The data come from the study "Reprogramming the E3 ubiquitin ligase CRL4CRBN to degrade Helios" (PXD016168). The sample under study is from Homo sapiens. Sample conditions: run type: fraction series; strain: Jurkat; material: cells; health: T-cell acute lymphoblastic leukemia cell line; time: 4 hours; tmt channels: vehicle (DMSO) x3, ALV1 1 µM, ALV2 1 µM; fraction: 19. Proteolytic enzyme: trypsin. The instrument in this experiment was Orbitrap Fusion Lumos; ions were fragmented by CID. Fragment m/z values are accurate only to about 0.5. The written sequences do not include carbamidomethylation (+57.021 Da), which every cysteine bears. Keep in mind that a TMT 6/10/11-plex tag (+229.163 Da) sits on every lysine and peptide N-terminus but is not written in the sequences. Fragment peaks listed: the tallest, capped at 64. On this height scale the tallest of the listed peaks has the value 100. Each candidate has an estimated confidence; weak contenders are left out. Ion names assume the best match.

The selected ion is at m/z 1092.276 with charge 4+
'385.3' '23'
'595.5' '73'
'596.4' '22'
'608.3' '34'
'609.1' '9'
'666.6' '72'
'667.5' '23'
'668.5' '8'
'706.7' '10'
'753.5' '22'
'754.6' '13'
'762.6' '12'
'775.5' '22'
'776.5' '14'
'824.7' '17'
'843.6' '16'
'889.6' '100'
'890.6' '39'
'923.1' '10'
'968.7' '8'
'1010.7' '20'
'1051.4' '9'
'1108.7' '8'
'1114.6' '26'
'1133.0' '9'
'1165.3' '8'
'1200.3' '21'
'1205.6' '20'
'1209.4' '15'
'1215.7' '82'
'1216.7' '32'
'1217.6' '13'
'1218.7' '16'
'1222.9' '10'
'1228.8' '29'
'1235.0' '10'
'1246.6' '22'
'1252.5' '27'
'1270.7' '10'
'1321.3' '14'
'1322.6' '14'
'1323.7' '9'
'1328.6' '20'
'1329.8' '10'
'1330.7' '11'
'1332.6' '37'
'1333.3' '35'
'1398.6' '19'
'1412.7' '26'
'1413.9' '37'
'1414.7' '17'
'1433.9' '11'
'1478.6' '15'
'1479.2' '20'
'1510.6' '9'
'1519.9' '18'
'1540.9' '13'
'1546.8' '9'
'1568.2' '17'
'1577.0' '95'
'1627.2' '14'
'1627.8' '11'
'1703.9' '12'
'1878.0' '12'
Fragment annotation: 889.6: b8, 1215.7: b11, 595.5: y5, 666.6: y6, 890.6: b8 13C, 1332.6: y25 2+, 1413.9: y26 2+, 608.3: b11 2+, 1216.7: b11 13C, 1228.8: y12, 1114.6: b10, 385.3: y3, 667.5: y6 13C, 753.5: y7, 775.5: b7, 596.4: y5 13C, 1010.7: y10, 824.7: y8, 1478.6: y27 2+, 776.5: b7 13C, 754.6: y7 13C, 1540.9: b14, 1703.9: b15, 1133.0: b20 2+
Possible sequences:
  GASASTANPQTPVEYPM(+15.99)ETSGIEQMDVTMSGEASAPLPIR (more likely than not)
  GASASTANPQTPVEYPMETSGIEQM(+15.99)DVTMSGEASAPLPIR (less likely)
The fragments leave the site open.
Species: Homo sapiens